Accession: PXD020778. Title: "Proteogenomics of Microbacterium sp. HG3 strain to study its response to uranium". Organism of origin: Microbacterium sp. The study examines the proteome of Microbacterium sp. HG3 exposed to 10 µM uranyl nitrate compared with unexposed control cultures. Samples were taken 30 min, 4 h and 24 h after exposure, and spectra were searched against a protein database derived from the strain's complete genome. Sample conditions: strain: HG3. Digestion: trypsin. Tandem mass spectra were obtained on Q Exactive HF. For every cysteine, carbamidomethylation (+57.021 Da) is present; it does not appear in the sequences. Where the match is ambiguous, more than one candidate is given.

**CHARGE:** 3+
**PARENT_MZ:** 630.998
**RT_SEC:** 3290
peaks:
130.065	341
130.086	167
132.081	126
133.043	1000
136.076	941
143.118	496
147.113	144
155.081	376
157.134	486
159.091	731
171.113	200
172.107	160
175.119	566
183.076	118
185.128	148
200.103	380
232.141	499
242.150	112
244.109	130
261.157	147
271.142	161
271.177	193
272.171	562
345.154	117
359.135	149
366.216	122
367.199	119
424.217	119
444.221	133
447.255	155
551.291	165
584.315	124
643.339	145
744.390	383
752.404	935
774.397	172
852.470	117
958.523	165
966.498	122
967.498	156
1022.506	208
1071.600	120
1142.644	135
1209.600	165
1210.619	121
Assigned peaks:
130.086  y1-NH3
147.113  y1
159.091  Imm-W
172.107  a2
183.076  b2-NH3
200.103  b2
242.150  internal AIG
261.157  y2
271.142  b3
359.135  internal GWD
366.216  b4-H2O
367.199  b4-NH3
424.217  b5-NH3
447.255  y4
551.291  b7-H2O
584.315  y5
752.404  y7
966.498  y9
1022.506  b11-H2O
1209.600  y11
Best match: QAAIGAGIGWDVPAHSVNK 99%
Measured neutral mass: 1889.972 Da